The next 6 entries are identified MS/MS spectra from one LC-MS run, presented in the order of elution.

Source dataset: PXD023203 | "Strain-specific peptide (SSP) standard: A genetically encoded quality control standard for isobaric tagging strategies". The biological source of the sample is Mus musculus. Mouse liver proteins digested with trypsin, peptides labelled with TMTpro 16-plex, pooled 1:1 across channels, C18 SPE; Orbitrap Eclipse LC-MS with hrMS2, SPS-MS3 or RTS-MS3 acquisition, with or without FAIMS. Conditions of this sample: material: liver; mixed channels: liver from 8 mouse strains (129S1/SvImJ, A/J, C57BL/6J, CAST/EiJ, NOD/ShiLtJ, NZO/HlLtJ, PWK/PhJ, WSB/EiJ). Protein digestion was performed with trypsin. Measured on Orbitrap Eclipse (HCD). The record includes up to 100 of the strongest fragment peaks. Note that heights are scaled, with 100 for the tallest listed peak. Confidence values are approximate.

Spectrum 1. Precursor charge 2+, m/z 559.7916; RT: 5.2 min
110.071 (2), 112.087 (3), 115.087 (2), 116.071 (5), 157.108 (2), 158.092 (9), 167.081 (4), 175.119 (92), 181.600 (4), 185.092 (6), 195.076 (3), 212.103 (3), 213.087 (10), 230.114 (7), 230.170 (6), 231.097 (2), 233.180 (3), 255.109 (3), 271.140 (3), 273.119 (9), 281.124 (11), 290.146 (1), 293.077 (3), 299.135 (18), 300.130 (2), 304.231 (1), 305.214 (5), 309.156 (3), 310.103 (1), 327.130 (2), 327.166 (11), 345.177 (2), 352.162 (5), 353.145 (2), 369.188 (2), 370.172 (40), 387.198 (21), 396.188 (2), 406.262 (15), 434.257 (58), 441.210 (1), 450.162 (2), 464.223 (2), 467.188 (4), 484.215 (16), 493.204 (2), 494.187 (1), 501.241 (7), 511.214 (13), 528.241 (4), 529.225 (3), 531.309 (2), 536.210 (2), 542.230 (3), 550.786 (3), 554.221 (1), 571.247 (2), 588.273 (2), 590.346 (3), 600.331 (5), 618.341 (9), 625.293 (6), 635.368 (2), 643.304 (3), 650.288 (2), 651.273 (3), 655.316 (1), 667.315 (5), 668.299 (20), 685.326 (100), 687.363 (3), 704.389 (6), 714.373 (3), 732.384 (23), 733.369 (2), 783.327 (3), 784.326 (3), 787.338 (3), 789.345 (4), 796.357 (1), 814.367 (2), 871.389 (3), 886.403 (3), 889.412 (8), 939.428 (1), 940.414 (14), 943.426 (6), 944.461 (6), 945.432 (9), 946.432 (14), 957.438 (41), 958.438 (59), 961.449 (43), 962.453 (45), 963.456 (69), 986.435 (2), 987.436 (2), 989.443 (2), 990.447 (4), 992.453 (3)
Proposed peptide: [TMTpro]-EPSNPDR
Assignment confidence: 99%
Matched peaks:
112.087 immonium R-NH3
157.108 y1-H2O+
158.092 y1-NH3+
167.081 PS-H2O internal
175.119 y1+
185.092 PS internal
212.103 NP internal
213.087 PD internal
273.119 y2-NH3+
281.124 PSN-H2O internal
290.146 y2+
299.135 PSN internal
305.214 intact tag
327.130 NPD internal
369.188 y3-H2O+
370.172 y3-NH3+
387.198 y3+
396.188 PSNP internal
406.262 a1+
434.257 b1+
484.215 y4-NH3+
501.241 y4+
511.214 PSNPD internal
531.309 b2+
550.786 precursor-H2O++
571.247 y5-NH3+
588.273 y5+
590.346 a3+
600.331 b3-H2O+
618.341 b3+
667.315 y6-H2O+
668.299 y6-NH3+
685.326 y6+
704.389 a4+
714.373 b4-H2O+
732.384 b4+
944.461 b6+

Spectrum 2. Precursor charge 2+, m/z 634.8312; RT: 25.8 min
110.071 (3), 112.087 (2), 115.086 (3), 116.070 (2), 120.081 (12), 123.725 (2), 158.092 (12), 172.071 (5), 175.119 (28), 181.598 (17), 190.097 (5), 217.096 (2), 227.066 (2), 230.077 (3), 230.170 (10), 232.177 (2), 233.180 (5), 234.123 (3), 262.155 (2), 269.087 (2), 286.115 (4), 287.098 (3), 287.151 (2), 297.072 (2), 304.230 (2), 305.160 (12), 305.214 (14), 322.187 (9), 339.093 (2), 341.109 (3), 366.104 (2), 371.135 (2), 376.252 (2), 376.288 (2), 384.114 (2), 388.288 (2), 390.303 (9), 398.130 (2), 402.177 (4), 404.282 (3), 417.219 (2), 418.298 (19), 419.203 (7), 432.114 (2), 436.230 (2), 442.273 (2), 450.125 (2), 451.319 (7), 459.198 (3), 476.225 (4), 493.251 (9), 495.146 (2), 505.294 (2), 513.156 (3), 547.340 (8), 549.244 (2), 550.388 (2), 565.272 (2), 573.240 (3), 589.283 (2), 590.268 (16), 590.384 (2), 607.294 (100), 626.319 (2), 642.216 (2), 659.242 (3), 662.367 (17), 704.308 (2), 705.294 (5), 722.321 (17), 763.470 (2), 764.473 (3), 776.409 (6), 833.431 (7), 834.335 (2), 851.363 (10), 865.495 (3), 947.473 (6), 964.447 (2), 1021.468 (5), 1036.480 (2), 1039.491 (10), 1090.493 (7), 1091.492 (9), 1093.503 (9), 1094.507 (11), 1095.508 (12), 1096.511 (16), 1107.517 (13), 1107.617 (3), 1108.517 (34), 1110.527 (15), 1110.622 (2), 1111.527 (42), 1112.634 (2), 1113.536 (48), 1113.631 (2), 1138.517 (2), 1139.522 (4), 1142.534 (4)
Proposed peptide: [TMTpro]-IEDNGNFR
Assignment confidence: 99%
Matched peaks:
112.087 immonium R-NH3
120.081 immonium F
158.092 y1-NH3+
172.071 NG internal
175.119 y1+
230.077 DN internal
286.115 NGN internal
287.098 DNG internal
305.160 y2-NH3+
305.214 intact tag
322.187 y2+
390.303 a1+
418.298 b1+
419.203 y3-NH3+
436.230 y3+
476.225 y4-NH3+
493.251 y4+
547.340 b2+
590.268 y5-NH3+
607.294 y5+
626.319 precursor-NH3++
662.367 b3+
704.308 y6-H2O+
705.294 y6-NH3+
722.321 y6+
776.409 b4+
833.431 b5+
834.335 y7-NH3+
851.363 y7+
947.473 b6+

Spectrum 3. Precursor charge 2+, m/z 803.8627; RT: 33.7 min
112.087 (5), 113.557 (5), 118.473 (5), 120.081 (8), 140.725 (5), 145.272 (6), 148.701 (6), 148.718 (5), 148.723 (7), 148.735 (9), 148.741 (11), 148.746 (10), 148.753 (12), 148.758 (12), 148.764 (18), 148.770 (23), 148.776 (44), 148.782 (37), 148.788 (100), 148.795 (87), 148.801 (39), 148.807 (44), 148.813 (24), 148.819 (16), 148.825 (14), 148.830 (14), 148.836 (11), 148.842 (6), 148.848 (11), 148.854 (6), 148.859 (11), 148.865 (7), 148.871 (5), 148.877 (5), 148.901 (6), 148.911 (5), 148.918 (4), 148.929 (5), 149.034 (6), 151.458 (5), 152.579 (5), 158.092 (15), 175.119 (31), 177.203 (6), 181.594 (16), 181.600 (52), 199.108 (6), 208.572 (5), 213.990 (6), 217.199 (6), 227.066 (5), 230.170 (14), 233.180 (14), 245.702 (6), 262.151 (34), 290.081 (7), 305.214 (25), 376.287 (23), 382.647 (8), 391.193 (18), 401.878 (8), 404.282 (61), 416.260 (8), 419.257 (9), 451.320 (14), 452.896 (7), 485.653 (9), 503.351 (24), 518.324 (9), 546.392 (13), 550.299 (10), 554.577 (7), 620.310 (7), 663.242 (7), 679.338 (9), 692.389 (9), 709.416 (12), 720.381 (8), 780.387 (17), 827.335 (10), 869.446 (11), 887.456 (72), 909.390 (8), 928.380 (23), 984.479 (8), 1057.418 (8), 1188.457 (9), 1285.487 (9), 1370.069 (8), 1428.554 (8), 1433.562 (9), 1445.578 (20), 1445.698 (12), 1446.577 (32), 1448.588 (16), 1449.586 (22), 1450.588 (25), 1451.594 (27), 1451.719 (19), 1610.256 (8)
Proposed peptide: [TMTpro]-NMETFC[Carbamidomethyl]EESR
Assignment confidence: 90%
Matched peaks:
112.087 immonium R-NH3
120.081 immonium F
158.092 y1-NH3+
175.119 y1+
262.151 y2+
305.214 intact tag
391.193 y3+
419.257 b1+
550.299 b2+
663.242 y5-NH3+
679.338 b3+
780.387 b4+
827.335 y6+
928.380 y7+
1057.418 y8+
1188.457 y9+

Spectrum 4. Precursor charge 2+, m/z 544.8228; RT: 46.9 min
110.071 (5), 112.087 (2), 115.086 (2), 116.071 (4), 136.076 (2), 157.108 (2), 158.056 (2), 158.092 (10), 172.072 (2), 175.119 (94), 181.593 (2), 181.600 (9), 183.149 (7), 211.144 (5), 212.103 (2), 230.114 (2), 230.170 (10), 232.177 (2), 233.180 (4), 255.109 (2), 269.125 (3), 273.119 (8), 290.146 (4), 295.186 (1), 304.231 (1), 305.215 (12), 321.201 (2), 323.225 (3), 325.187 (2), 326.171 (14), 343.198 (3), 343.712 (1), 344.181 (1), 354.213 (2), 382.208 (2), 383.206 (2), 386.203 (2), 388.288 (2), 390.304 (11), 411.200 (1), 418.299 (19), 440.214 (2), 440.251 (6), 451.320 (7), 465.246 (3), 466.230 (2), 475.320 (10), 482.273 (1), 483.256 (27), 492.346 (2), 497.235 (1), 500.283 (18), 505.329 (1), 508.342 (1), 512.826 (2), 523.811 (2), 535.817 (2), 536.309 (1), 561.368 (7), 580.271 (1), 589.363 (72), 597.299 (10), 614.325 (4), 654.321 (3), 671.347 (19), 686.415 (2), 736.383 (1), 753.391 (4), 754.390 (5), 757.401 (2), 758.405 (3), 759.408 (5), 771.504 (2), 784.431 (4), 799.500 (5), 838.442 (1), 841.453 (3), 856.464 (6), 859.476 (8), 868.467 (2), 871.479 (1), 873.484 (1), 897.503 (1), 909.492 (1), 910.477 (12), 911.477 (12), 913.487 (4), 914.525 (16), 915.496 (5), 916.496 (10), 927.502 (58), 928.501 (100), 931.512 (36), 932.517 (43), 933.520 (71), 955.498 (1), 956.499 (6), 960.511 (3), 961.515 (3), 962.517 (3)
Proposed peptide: [TMTpro]-IGNPLDR
Assignment confidence: 99%
Matched peaks:
112.087 immonium R-NH3
157.108 y1-H2O+
158.092 y1-NH3+
175.119 y1+
269.125 GNP internal
273.119 y2-NH3+
290.146 y2+
305.215 intact tag
325.187 NPL internal
326.171 PLD internal
382.208 GNPL internal
386.203 y3-NH3+
390.304 a1+
418.299 b1+
440.214 NPLD internal
475.320 b2+
482.273 y4-H2O+
483.256 y4-NH3+
500.283 y4+
535.817 precursor-H2O++
536.309 precursor-NH3++
561.368 a3+
589.363 b3+
597.299 y5-NH3+
614.325 y5+
654.321 y6-NH3+
671.347 y6+
686.415 b4+
771.504 a5+
799.500 b5+
897.503 b6-NH3+
914.525 b6+

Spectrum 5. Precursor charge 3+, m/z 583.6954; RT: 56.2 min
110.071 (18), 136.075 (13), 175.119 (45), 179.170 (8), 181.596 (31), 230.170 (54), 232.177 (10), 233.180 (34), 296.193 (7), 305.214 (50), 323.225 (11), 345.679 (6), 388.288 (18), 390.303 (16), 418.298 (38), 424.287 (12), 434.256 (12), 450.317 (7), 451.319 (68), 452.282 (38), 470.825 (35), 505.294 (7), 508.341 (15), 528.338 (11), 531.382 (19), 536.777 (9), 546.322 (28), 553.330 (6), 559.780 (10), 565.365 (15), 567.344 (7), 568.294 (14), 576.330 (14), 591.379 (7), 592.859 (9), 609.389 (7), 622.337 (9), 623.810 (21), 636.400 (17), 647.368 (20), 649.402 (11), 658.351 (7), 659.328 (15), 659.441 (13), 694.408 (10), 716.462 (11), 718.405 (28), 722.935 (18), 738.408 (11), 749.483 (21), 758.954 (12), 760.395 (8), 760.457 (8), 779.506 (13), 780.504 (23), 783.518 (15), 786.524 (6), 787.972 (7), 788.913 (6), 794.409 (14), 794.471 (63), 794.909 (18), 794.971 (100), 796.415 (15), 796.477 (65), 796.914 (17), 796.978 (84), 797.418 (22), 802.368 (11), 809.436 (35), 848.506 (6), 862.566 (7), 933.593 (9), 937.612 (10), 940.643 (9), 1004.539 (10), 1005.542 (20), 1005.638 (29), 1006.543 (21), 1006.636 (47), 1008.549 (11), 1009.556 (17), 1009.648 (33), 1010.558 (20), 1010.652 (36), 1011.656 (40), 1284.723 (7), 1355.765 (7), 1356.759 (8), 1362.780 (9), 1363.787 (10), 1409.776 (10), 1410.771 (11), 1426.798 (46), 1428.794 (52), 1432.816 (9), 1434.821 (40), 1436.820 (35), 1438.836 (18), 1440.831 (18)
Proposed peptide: [TMTpro]-FIEDGK[TMTpro]K[TMTpro]
Assignment confidence: 90%
Matched peaks:
305.214 intact tag
424.287 a1+
451.319 y1+
452.282 b1+
470.825 y3++
528.338 y4++
565.365 b2+
592.859 y5++
649.402 y6++
694.408 b3+
809.436 b4+
940.643 y3+

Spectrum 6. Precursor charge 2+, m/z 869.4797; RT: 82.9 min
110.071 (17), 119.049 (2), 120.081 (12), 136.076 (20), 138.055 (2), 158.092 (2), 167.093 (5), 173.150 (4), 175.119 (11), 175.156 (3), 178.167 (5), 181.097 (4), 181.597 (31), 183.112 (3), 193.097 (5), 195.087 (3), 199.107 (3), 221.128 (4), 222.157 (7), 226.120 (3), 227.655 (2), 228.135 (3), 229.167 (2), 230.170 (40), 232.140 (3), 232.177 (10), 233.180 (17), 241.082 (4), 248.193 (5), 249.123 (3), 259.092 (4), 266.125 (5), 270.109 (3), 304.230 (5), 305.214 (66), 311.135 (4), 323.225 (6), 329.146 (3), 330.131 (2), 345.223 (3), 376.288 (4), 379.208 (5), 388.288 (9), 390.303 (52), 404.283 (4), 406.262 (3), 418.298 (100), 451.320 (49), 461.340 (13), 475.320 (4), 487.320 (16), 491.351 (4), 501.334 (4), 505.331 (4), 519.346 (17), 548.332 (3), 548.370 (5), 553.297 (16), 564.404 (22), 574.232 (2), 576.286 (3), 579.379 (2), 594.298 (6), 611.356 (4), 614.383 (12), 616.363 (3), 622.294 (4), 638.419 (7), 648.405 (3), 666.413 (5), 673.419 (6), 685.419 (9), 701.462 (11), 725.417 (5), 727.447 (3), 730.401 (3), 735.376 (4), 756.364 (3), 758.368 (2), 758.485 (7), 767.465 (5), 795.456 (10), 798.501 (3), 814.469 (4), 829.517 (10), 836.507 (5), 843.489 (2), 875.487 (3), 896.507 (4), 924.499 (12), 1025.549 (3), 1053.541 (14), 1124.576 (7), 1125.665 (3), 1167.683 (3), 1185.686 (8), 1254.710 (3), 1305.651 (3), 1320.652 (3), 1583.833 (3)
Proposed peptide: [TMTpro]-LTFEEEAYK[TMTpro]
Assignment confidence: 99%
Matched peaks:
120.081 immonium F
136.076 immonium Y
305.214 intact tag
330.131 EEA internal
390.303 a1+
418.298 b1+
451.320 y1+
491.351 a2+
501.334 b2-H2O+
519.346 b2+
614.383 y2+
638.419 a3+
648.405 b3-H2O+
666.413 b3+
685.419 y3+
767.465 a4+
795.456 b4+
814.469 y4+
896.507 a5+
924.499 b5+
1025.549 a6+
1053.541 b6+
1124.576 b7+
1320.652 y8+